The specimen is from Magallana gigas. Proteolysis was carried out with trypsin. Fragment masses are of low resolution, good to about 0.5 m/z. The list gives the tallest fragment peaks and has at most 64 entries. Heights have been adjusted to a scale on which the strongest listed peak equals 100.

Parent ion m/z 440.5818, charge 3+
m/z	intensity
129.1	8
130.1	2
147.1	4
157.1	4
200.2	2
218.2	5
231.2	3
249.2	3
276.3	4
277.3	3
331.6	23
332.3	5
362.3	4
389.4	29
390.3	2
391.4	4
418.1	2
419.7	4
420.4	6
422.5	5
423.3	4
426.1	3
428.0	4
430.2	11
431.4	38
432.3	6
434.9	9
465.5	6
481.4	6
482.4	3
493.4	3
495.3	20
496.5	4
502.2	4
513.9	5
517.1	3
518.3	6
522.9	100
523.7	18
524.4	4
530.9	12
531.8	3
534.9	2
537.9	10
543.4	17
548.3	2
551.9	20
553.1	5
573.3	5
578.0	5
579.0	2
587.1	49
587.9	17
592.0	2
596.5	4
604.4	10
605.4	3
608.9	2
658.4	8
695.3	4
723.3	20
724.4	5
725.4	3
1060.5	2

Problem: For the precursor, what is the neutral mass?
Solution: That works out to 1318.724 Da: (m/z − 1.00728) × 3.

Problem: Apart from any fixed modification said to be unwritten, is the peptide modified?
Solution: None.

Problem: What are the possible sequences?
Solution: FKDRDDLVIAK
Certainty: almost certain

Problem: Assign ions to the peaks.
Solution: y1-H2O 129.1; y1 147.1; y2 218.2; b2 276.3; b5^2 331.6; b6^2 389.4; y4 430.2; prec-H2O^3 434.9; y8^2 465.5; b8^2 495.3; y9^2 522.9; y5 543.4; b9^2 551.9; y10^2 587.1; y6 658.4